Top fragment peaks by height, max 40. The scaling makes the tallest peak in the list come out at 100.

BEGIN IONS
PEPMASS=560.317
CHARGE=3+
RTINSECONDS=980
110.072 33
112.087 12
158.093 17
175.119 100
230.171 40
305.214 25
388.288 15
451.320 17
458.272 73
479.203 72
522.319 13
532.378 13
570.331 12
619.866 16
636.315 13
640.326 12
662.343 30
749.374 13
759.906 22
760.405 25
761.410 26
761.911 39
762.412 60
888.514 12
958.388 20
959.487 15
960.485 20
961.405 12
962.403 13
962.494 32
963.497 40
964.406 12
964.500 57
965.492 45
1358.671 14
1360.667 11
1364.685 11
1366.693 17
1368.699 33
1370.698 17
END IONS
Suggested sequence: (+304.21)-ESDK(+304.21)AVHER
Posterior probability: 99%
Formula: C59[13C]14H121N17[15N]4O23
Calculated monoisotopic mass: 1677.9295 Da
Explained intensity: 22%
Bond coverage: 4 of 8
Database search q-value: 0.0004
Measured neutral mass: 1677.929 Da
Identified fragments:
175.119: y1
522.319: y6++
636.315: b3
570.331: b5++
619.866: b6++
158.093: y1-NH3
110.072: Imm-H
112.087: Imm-R-NH3
305.214: intact tag

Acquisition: Sampled organism(s): Arabidopsis thaliana. Sample details: material: seedlings; medium: MS solid medium. Digestion protease: trypsin. Tandem mass spectra were obtained on Q Exactive HF by means of HCD fragmentation.